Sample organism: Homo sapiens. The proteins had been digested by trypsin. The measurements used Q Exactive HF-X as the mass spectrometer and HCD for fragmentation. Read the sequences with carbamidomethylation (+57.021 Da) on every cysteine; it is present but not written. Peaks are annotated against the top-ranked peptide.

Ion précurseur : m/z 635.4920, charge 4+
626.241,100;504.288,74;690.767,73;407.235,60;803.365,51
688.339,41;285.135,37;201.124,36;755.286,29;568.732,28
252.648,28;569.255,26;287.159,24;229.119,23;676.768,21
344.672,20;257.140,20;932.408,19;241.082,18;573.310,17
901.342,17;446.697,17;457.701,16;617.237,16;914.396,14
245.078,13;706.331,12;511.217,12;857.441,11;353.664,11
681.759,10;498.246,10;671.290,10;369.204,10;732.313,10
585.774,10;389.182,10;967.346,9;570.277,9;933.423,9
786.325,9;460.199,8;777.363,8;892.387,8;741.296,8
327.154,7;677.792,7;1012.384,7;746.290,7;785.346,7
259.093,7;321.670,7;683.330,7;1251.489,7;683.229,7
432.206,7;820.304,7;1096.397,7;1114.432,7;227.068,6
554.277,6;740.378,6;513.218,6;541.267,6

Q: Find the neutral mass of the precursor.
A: A neutral mass of 2537.939 Da follows from (m/z − 1.00728) × 4.

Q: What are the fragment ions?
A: 227.068 internal DE-H2O, 241.082 internal EE-H2O, 245.078 internal DE, 252.648 y4²⁺, 257.140 a2, 259.093 internal EE, 285.135 b2, 287.159 y5-H3PO4²⁺, 344.672 y6-H3PO4²⁺, 353.664 b5²⁺, 389.182 b6²⁺, 407.235 y3, 432.206 b3, 446.697 b7²⁺, 504.288 y4, 511.217 b8²⁺, 568.732 b9²⁺, 573.310 y5-H3PO4, 617.237 b10-H2O²⁺, 626.241 b10²⁺, 671.290 y5, 681.759 b11-H2O²⁺, 688.339 y6-H3PO4, 690.767 b11²⁺, 746.290 b12-H2O²⁺, 755.286 b12²⁺, 777.363 b6, 803.365 y7-H3PO4, 892.387 b7, 901.342 y7, 932.408 y8-H3PO4, 1012.384 y8-H2O, 1251.489 b10

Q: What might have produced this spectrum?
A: HFFHHADEDDEEEDDS(ph)PPER(+6)
Certainty: almost certain, 99%

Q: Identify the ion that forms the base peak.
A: Ion b10²⁺ is the peak at m/z 626.241: the first 10 residues (HFFHHADEDD), charge 2+.

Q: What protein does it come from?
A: Inositol hexakisphosphate and diphosphoinositol-pentakisphosphate kinase 2 (PPIP5K2, O43314), residues 23 to 42.

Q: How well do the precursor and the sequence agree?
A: The computed m/z is 635.4908; the error is therefore +1.9 ppm.